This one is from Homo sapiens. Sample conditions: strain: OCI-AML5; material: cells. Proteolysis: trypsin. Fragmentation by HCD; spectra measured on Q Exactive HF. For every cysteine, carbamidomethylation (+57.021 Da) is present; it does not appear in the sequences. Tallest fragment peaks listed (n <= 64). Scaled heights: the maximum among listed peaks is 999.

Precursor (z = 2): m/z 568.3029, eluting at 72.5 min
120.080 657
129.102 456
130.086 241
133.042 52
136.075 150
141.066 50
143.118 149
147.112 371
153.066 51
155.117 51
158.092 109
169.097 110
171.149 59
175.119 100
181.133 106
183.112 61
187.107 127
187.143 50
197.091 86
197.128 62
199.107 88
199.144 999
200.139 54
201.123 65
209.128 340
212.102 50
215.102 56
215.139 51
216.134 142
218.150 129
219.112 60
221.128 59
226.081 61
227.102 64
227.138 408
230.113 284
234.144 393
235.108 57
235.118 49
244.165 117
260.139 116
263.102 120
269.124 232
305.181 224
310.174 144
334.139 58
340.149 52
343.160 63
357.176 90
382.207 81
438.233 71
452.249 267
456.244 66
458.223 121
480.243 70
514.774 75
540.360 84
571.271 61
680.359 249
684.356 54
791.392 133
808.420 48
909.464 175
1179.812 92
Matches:
1. (+26)-ISTQLDFASK [90%]
Modifications: an acetaldehyde adduct on the N-terminus | Calculated monoisotopic mass: 1134.5921 Da | Bonds covered: 7 of 9 | Measured neutral mass: 1134.591 Da | Order not shown by the fragments: I1-S2, L5-D6
Labelled peaks: y1 147.112, y2 234.144, y3 305.181, y4 452.249, y6 680.359, y7 808.420, y8 909.464, b2 227.138, b4 456.244, b6 684.356, y1-H2O 129.102, y1-NH3 130.086, y2-H2O 216.134, y7-NH3 791.392, b2-H2O 209.128, b3-H2O 310.174, b4-H2O 438.233, a2 199.144, int. TQ-H2O 212.102, int. FA 219.112, int. TQ 230.113, int. DF-CO 235.108, int. DF 263.102, int. DFA 334.139, int. QLD 357.176, int. TQLD 458.223, Imm-F 120.080